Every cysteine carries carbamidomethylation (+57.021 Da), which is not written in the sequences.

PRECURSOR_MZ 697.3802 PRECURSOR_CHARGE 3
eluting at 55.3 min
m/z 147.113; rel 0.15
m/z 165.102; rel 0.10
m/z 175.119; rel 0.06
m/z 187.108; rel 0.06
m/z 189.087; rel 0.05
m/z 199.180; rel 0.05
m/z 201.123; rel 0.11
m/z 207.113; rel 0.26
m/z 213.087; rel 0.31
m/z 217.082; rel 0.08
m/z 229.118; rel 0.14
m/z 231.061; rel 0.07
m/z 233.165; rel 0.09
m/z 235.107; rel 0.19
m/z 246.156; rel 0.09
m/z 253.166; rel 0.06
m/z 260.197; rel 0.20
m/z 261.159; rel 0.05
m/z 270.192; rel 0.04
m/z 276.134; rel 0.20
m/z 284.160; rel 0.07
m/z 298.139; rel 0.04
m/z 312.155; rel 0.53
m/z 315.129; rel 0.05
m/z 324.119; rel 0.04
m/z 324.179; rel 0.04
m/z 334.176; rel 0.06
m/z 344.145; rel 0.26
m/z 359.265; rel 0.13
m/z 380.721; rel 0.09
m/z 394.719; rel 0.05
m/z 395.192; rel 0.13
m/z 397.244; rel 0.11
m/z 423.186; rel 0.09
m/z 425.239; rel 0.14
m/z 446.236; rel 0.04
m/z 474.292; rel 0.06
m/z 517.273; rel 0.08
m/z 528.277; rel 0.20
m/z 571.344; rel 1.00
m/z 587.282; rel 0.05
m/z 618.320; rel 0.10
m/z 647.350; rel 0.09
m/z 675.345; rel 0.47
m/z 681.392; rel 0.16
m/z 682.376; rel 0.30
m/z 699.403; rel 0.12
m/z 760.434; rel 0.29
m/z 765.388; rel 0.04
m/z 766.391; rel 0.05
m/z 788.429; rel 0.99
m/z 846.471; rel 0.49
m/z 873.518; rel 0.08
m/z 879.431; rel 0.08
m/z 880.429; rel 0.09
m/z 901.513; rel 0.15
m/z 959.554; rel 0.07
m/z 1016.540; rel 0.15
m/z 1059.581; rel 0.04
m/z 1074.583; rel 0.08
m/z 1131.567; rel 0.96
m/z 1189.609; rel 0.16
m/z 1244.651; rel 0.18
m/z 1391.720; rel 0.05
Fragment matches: {"y1 +K": 147.113, "y2 +I": 260.197, "y3 +V": 359.265, "y4 +D": 474.292, "y5 +P": 571.344, "y6 +Q": 699.403, "y7 +F": 846.471, "y8 +L": 959.554, "y9 +D": 1074.583, "y10 +D": 1189.609, "b2 +LR": 270.192, "b4 +EE": 528.277, "b5 +F": 675.345, "b6 +L": 788.429, "b6++": 394.719, "b7 +I": 901.513, "b8 +D": 1016.540, "b9 +D": 1131.567, "b10 +L": 1244.651, "b11 +F": 1391.720, "y6-H2O": 681.392, "y6-NH3": 682.376, "b2-NH3": 253.166, "a5": 647.350, "a6": 760.434, "a7": 873.518, "internal ID-CO": 201.123, "internal PD": 213.087, "internal ID": 229.118, "internal DD": 231.061, "internal FL-CO": 233.165, "internal FL": 261.159, "internal FQ": 276.134, "internal PDV": 312.155, "internal IDD": 344.145, "internal PDVI": 425.239}
Likeliest peptide: LREEFLIDDLFQPDVIK, probability 99%
Molecular formula: C97H152N22O29; Theoretical neutral mass: 2089.1096 Da; Error: +4.4 ppm; Bond coverage: 14 of 16; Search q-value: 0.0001; Protein: 4-deoxy-L-threo-5-hexosulose-uronate ketol-isomerase (kduI, C7G7K5); Protein's organism: Roseburia intestinalis; Observed mass: 2089.119 Da; Stretches of unproven order: L1-R2
Probably mixed in: SFVAGADISEMVNFTAAEAR/3 at m/z 696.00, with y1 175.119, b2 235.107, y2 246.156, b3 334.176, y4 446.236, y5 517.273, y6 618.320, y7 765.388, y8 879.431

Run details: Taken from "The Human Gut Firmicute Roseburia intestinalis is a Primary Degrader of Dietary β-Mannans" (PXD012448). Sample species: Roseburia intestinalis L1-82. Conditions of this sample: strain: L1-82; genome: PRJNA30005; medium: YCFA with 0.5% glucose; time: mid-exponential phase. Enzymatic digestion was performed using trypsin. Spectra from Q Exactive, fragmentation method HCD.